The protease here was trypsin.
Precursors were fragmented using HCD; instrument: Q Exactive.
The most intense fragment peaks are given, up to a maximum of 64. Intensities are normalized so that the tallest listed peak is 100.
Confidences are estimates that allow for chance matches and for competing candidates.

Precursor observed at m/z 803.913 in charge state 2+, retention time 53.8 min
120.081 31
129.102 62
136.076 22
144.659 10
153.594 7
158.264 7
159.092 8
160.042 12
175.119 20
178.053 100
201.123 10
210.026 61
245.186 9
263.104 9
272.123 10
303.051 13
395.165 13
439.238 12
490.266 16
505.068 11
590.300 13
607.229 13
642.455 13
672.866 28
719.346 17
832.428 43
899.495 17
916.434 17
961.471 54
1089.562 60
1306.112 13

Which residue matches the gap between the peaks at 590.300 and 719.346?
Observed difference: 129.046. Matching residue: glutamate (E). Residue mass: 129.043.

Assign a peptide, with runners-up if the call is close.
FDVGVKEIEGWTAR (confidence 99%)

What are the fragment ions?
  175.12 y1 +R
  590.30 y5
  719.35 y6 +E
  832.43 y7 +I
  961.47 y8 +E
  1089.56 y9 +K
  672.87 y12 2+ +VGV
  263.10 b2 +FD
  272.12 int(DVG)
  120.08 Imm-F
  159.09 Imm-W

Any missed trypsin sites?
1 left uncut: after K6.